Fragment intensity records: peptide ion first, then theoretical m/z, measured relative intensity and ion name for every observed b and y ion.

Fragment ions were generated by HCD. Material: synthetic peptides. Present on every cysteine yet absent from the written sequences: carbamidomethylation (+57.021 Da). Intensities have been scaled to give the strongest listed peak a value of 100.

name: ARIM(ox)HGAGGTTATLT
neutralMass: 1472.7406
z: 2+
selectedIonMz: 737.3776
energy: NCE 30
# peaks
233.150[16] [y2]
334.197[3] [y3]
405.706[3] [b8++]
434.216[10] [b9++]
484.740[29] [b10++]
488.265[13] [b4]
535.264[45] [b11++]
570.783[81] [b12++]
621.306[100] [b13++]
625.324[16] [b5]
664.351[3] [y7]
677.848[23] [b14++]
682.345[6] [b6]
753.382[13] [b7]
810.404[3] [b8]
867.425[6] [b9]
968.473[10] [b10]
1069.521[6] [b11]
1140.558[19] [b12]
1241.606[10] [b13]
//

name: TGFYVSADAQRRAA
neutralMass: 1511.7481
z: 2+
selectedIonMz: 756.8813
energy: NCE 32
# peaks
306.145[100] [b3]
469.208[38] [b4]
568.277[12] [b5]
604.313[25] [y11++]
672.390[75] [y6]
676.839[12] [b12++]
677.847[25] [y12++]
945.486[25] [y9]
//

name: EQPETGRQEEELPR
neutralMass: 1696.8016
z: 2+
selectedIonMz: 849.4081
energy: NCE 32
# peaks
175.119[32] [y1]
258.108[16] [b2]
272.172[35] [y2]
385.256[55] [y3]
514.298[39] [y4]
607.810[65] [y10++]
643.341[19] [y5]
720.857[55] [y12++]
784.887[100] [y13++]
1055.475[13] [b9]
1184.518[19] [b10]
1313.560[39] [b11]
1426.645[13] [b12]
//

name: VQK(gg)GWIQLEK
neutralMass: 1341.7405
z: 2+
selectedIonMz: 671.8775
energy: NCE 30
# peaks
147.113[21] [y1]
228.134[42] [b2]
276.155[18] [y2]
389.239[23] [y3]
470.272[36] [b3]
517.298[31] [y4]
558.314[35] [y8++]
622.343[18] [y9++]
630.382[23] [y5]
713.373[4] [b5]
816.461[16] [y6]
826.457[8] [b6]
873.483[100] [y7]
954.516[6] [b7]
1067.600[5] [b8]
1115.621[87] [y8]
//

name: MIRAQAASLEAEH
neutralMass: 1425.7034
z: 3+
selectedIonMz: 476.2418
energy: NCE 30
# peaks
156.077[100] [y1]
201.120[17] [b3++]
245.132[2] [b2]
285.119[23] [y2]
299.645[7] [y5++]
300.668[26] [b5++]
336.187[22] [b6++]
343.161[3] [y6++]
356.156[40] [y3]
371.705[5] [b7++]
415.221[7] [b8++]
472.270[8] [b4]
485.199[60] [y4]
591.797[13] [y11++]
598.283[33] [y5]
600.329[45] [b5]
648.339[24] [y12++]
671.366[69] [b6]
685.315[68] [y6]
742.403[33] [b7]
756.352[12] [y7]
827.389[4] [y8]
829.435[20] [b8]
942.519[4] [b9]
//

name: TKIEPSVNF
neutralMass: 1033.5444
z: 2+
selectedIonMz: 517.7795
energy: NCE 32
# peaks
166.086[100] [y1]
230.150[42] [b2]
280.129[62] [y2]
285.168[6] [b5++]
328.684[5] [b6++]
343.234[27] [b3]
378.219[1] [b7++]
379.198[7] [y3]
466.230[2] [y4]
472.277[82] [b4]
563.282[55] [y5]
569.329[6] [b5]
656.361[57] [b6]
755.430[50] [b7]
869.473[31] [b8]
//

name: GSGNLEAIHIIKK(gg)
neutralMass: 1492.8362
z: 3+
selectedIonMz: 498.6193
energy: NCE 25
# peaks
131.081[4] [y1++]
145.061[22] [b2]
261.156[9] [y1]
316.125[4] [b4]
376.742[11] [y5++]
389.251[7] [y2]
429.209[4] [b5]
433.285[4] [y6++]
468.803[23] [y7++]
502.335[10] [y3]
533.324[58] [y8++]
589.866[51] [y9++]
615.419[7] [y4]
646.888[34] [y10++]
675.399[100] [y11++]
752.478[14] [y5]
//

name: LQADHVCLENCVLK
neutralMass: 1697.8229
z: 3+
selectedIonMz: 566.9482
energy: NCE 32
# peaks
147.113[43] [y1]
242.150[43] [b2]
260.197[37] [y2]
283.140[6] [b5++]
313.187[4] [b3]
332.674[1] [b6++]
359.265[7] [y3]
412.690[5] [b7++]
518.252[4] [y8++]
519.296[8] [y4]
533.753[2] [b9++]
565.273[12] [b5]
567.786[12] [y9++]
590.774[2] [b10++]
633.339[27] [y5]
636.315[42] [y10++]
664.341[4] [b6]
670.790[4] [b11++]
693.829[13] [y11++]
729.347[100] [y12++]
762.381[26] [y6]
776.866[4] [b13++]
793.377[35] [y13++]
824.372[7] [b7]
875.466[24] [y7]
1035.496[62] [y8]
1066.499[2] [b9]
1134.565[24] [y9]
1180.542[2] [b10]
1271.624[2] [y10]
//

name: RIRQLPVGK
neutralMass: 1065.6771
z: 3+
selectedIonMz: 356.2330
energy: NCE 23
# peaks
147.113[12] [y1]
200.631[1] [y4++]
204.134[13] [y2]
213.650[3] [b3++]
277.680[3] [b4++]
303.203[2] [y3]
334.222[18] [b5++]
382.748[7] [b6++]
400.255[7] [y4]
432.282[42] [b7++]
460.793[100] [b8++]
513.340[1] [y5]
//